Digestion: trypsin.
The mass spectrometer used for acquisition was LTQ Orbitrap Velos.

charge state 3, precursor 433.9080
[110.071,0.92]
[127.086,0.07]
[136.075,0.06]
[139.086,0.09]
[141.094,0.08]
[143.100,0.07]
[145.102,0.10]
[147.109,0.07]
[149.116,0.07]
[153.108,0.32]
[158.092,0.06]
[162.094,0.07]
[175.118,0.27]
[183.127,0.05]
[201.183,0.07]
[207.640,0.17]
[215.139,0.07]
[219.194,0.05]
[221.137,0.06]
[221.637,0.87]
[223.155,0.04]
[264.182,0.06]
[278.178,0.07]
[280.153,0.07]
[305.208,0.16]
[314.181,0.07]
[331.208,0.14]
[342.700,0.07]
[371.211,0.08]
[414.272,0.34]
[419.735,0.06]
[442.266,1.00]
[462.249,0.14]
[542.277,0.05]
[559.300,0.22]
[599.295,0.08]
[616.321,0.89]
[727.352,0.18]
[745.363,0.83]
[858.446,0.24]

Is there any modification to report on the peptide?
Yes, record an iTRAQ 8-plex tag on the N-terminus.

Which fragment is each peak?
b1 = 442.266; imm. H = 110.071; y6 = 616.321; b1 2+ = 221.637; y7 = 745.363; a1 = 414.272; y1 = 175.118; y8 = 858.446; y5 = 559.300; y7-H2O = 727.352; y3 = 331.208; y4 = 462.249; b4 2+ = 371.211; y6-NH3 = 599.295; b3 2+ = 342.700; b2 2+ = 278.178; y5 2+ = 280.153; y3-NH3 = 314.181; y1-NH3 = 158.092; b5 2+ = 419.735; y5-NH3 = 542.277

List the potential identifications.
[iTRAQ8plex]-HIEGPMGVR
Confidence in the match: very high